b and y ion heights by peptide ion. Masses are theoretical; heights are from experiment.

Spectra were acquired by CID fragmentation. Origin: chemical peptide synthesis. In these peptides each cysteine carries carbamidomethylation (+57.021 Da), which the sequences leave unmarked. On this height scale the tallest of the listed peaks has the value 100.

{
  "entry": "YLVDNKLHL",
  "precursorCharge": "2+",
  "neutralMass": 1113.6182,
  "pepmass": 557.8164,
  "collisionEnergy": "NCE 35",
  "mz": [269.1608,277.1547,312.6950,370.2085,376.2231,382.2449,419.7427,423.7396,476.2847,491.2500,492.2691,510.3398,605.2930,624.3828,733.3879,739.4097,838.4781,846.4720,951.5622,983.5309],
  "intensity": [12,57,9,9,9,7,71,2,20,9,80,7,2,24,3,56,100,17,2,2],
  "assignment": ["y2","b2","y5++","y6++","b3","y3","y7++","b7++","y8++","b4","b8++","y4","b5","y5","b6","y6","y7","b7","y8","b8"]
}

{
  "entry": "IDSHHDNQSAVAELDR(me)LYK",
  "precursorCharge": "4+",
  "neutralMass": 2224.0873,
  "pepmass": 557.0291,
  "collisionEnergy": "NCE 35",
  "mz": [229.1183,297.1921,310.1761,353.1512,369.1601,402.1829,410.1726,411.2476,425.8619,426.9066,453.2092,469.5928,474.2019,475.7689,507.6071,511.2875,517.7180,544.9131,545.9494,560.8217,590.2681,591.6357,593.3770,596.3402,601.6187,602.7707,637.3220,638.2892,639.8563,666.3327,693.6678,702.8105,703.8856,705.2951,708.4039,760.9070,816.8661,818.4205,819.3380,821.4880,886.9500,901.9244,950.5306,958.4665,1021.5677],
  "intensity": [4,5,2,4,1,1,5,9,1,1,1,2,12,2,2,12,8,10,3,2,2,11,6,21,6,6,13,3,38,66,3,8,7,100,4,7,3,6,3,2,12,2,2,4,1],
  "assignment": ["b2","y4++","y2","b6++","b10+++","b11+++","b7++","y6++","b12+++","y11+++","b4","y12+++","b8++","y7++","y13+++","y8++","b9++","b15+++","y14+++","y9++","b5","y15+++","y4","y10++","b16+++","b11++","y16+++","b12++","y11++","y17+++","b18+++","b13++","y12++","b6","y5","y13++","b15++","y14++","b7","y6","y15++","b16++","y7","b17++","y8"]
}

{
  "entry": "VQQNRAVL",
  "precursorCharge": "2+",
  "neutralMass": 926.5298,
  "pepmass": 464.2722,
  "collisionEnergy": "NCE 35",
  "mz": [228.1343,231.1703,313.6721,349.1906,356.1928,398.7249,414.7379,458.3085,572.3515,626.3369,697.3740,700.4100,796.4424],
  "intensity": [11,4,1,21,2,100,4,1,5,3,16,26,10],
  "assignment": ["b2","y2","b5++","b6++","b3","b7++","y7++","y4","y5","b5","b6","y6","b7"]
}

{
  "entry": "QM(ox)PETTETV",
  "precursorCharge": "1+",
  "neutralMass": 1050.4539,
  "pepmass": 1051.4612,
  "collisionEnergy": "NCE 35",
  "mz": [502.1966,550.2719,603.2443,704.2920,776.3672,833.3345,923.4026,934.3823],
  "intensity": [3,3,4,6,100,21,1,17],
  "assignment": ["b4","y5","b5","b6","y7","b7","y8","b8"]
}

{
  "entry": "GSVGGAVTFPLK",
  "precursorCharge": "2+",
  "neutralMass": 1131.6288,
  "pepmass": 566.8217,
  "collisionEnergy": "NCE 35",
  "mz": [244.1292,260.1969,301.1506,357.2496,358.1721,416.7500,429.2092,445.2607,494.7949,504.3181,528.2776,538.3110,605.3657,629.3253,704.4341,775.4713,776.3937,832.4927,873.4465,889.5142,986.5306],
  "intensity": [9,7,5,61,11,4,18,9,9,59,30,43,100,27,91,36,39,34,18,29,14],
  "assignment": ["b3","y2","b4","y3","b5","y8++","b6","y9++","y10++","y4","b7","y11++","y5","b8","y6","y7","b9","y8","b10","y9","b11"]
}

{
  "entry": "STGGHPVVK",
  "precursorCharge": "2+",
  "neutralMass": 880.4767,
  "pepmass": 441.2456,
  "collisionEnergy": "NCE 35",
  "mz": [147.1128,189.0870,246.1812,290.1843,303.1299,318.6586,345.2496,347.2057,368.1928,397.7296,537.2416,579.3613,636.3828,693.4042,735.3784],
  "intensity": [12,20,16,5,3,6,3,100,2,40,4,14,20,95,30],
  "assignment": ["y1","b2","y2","y5++","b4","b7++","y3","y7++","b8++","y8++","b6","y5","y6","y7","b8"]
}

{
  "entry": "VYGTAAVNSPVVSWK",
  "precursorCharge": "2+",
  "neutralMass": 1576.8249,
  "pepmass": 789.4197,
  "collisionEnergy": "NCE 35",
  "mz": [263.1390,320.1605,333.1921,420.2242,421.2082,492.2453,519.2925,563.2824,618.3610,629.8431,658.3539,662.3508,715.4138,739.8856,776.3937,802.4457,863.4258,916.4887,1015.5571,1059.5470,1086.5942,1157.6313,1158.6154,1245.6473,1258.6790,1315.7004,1431.7267],
  "intensity": [3,2,9,46,15,9,15,18,3,1,12,29,27,5,12,34,8,100,62,8,55,24,44,7,4,9,5],
  "assignment": ["b2","b3","y2","y3","b4","b5","y4","b6","y5","y12++","y13++","b7","y6","y14++","b8","y7","b9","y8","y9","b11","y10","y11","b12","b13","y12","y13","b14"]
}

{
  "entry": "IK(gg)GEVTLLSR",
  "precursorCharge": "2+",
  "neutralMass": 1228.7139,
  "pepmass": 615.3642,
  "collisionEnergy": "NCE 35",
  "mz": [262.1510,356.2292,375.2350,413.2507,428.2504,484.7924,488.3191,528.3084,542.2933,558.8222,589.3668,641.3617,688.4352,742.4094,817.4778,855.4935,874.4993,968.5775,1055.6095,1116.6372],
  "intensity": [7,11,7,3,1,4,5,3,5,43,16,6,13,2,8,4,100,9,2,1],
  "assignment": ["y2","b2","y3","b3","b7++","b8++","y4","b9++","b4","y9++","y5","b5","y6","b6","y7","b7","y8","b8","b9","y9"]
}

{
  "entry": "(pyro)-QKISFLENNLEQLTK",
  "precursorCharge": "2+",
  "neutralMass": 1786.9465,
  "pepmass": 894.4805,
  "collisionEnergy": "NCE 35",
  "mz": [353.2183,361.2445,440.2504,472.2478,489.3031,585.8113,587.3188,601.3248,618.3457,650.3326,674.8590,700.4028,714.3619,731.4298,770.9039,774.9171,821.4278,829.4454,838.9645,845.4727,943.4883,959.5156,1057.5312,1088.5582,1170.6154,1201.6423,1299.6580,1348.7107,1427.7166,1435.7427,1540.8005,1548.8268,1641.8483],
  "intensity": [19,12,10,11,19,3,24,4,21,3,3,24,3,18,8,4,10,27,3,29,10,81,7,100,10,78,13,26,10,31,6,5,6],
  "assignment": ["b3","y3","b4","b8++","y4","b10++","b5","y10++","y5","b11++","y11++","b6","b12++","y6","b13++","y13++","b14++","b7","y14++","y7","b8","y8","b9","y9","b10","y10","b11","y11","b12","y12","b13","y13","b14"]
}

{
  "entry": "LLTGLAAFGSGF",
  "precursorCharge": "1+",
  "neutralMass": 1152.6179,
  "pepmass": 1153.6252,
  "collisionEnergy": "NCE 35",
  "mz": [385.2445,498.3286,514.2296,569.3657,585.2667,640.4028,656.3038,769.3879,787.4713,826.4094,844.4927,927.4570,931.5247,988.5462,1040.5411],
  "intensity": [3,5,6,9,18,41,42,95,100,55,31,27,61,37,25],
  "assignment": ["b4","b5","y5","b6","y6","b7","y7","y8","b8","y9","b9","y10","b10","b11","y11"]
}

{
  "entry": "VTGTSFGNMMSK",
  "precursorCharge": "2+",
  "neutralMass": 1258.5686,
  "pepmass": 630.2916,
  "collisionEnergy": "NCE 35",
  "mz": [201.1234,234.1448,258.1448,359.1925,365.1853,446.2245,451.1989,496.2258,501.7228,530.2335,580.7574,593.2930,610.2687,650.3144,667.2902,764.3574,814.3586,895.3978,901.3906,1002.4383,1026.4384,1059.4598,1113.4703,1160.5074],
  "intensity": [14,16,4,12,18,14,6,16,12,66,70,20,18,4,100,4,98,6,62,18,12,100,12,8],
  "assignment": ["b2","y2","b3","b4","y3","b5","y8++","y4","y9++","y10++","y11++","b6","y5","b7","y6","b8","y7","b9","y8","y9","b10","y10","b11","y11"]
}

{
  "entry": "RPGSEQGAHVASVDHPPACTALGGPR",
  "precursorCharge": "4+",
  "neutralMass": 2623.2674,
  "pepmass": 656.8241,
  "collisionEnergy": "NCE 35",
  "mz": [254.1611,329.1932,340.5054,356.6723,386.2146,392.1908,398.2146,411.8767,416.2107,426.2180,451.7293,460.7203,483.2419,499.2987,500.2556,510.2545,512.2526,527.2573,535.9316,542.5975,545.7731,548.7820,568.9544,570.3358,574.9484,589.2891,598.6274,614.6407,617.3115,638.8233,671.3835,674.8250,685.6536,696.3367,700.0131,709.3326,712.3373,724.3592,743.0273,764.8662,766.0344,767.8752,772.0380,783.3744,785.0416,791.0451,803.3937,813.3926,817.3925,823.3961,831.4141,852.9279,897.4375,902.4512,920.4333,921.4574,985.4867,999.5040,1019.5017,1096.5568,1391.6663],
  "intensity": [3,1,3,1,3,2,2,3,1,1,1,30,2,5,9,21,2,7,1,3,6,100,2,7,2,4,5,15,7,23,3,2,2,25,5,3,2,3,2,36,10,12,2,15,4,14,47,2,3,2,4,21,2,3,3,6,2,9,2,8,2],
  "assignment": ["b2","y3","b10+++","b7++","y4","b8++","b4","y12+++","y8++","b13+++","y9++","b9++","y14+++","y5","y10++","b10++","y15+++","b5","y16+++","b16+++","b11++","y11++","y17+++","y6","b17+++","b12++","b18+++","y18+++","y12++","b13++","y7","y13++","b20+++","b14++","y21+++","b21+++","b7","y14++","y22+++","b15++","b23+++","y15++","y23+++","b8","b24+++","y24+++","y16++","b16++","b25+++","y25+++","y8","y17++","b18++","y9","b9","y18++","y20++","y10","b10","y11","b14"]
}

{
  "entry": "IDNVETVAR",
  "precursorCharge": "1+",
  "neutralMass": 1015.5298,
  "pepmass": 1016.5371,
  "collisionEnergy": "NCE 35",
  "mz": [446.2722,674.3832,771.3883,788.4261,903.4531],
  "intensity": [9,2,18,100,2],
  "assignment": ["y4","y6","b7","y7","y8"]
}